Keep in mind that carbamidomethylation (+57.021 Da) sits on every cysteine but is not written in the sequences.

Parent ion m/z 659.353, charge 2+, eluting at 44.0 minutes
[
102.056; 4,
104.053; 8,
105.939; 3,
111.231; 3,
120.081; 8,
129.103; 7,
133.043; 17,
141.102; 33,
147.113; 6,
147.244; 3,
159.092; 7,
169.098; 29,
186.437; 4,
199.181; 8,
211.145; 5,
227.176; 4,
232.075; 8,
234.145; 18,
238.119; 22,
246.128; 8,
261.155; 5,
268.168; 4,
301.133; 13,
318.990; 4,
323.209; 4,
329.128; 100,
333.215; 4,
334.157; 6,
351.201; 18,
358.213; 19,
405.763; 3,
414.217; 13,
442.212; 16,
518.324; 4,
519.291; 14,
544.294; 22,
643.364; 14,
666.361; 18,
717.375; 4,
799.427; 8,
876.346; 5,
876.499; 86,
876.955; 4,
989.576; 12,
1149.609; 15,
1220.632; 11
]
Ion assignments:
y1 +K	147.113
y2 +S	234.145
y3 +V	333.215
y4 +W	519.291
y5 +F	666.361
y7 +PI	876.499
y8 +I	989.576
y9 +C	1149.609
y10 +A	1220.632
b2 +PA	169.098
b3 +C	329.128
b4 +I	442.212
b7 +PIF	799.427
y1-H2O	129.103
a2	141.102
a3	301.133
a4	414.217
int(IP)	211.145
int(AC)	232.075
int(FW)	334.157
int(PIF)	358.213
int(PIFW)	544.294
int(PIFWV)	643.364
immonium F	120.081
immonium C(cam)	133.043
immonium W	159.092
Interpretation: PACIPIFWVSK
Match confidence: high
Other candidates: n/a
Elemental formula: C64H96N14O14S
Calculated monoisotopic mass: 1316.6951 Da
Intensity explained: 80%
Backbone bonds with an ion: 9 of 10
Protein: Serine/threonine-protein kinase PLK1 (PLK1, P53350)
Position in protein: 403-413
Neutral mass: 1316.691 Da

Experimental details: The sample under study is from Homo sapiens. The sample: run type: fraction series; strain: Hep3B; material: cells; health: hepatocellular carcinoma; method: Q Exactive, data-dependent LC-MS/MS; fraction: fraction 7. Precursor fragmentation: HCD.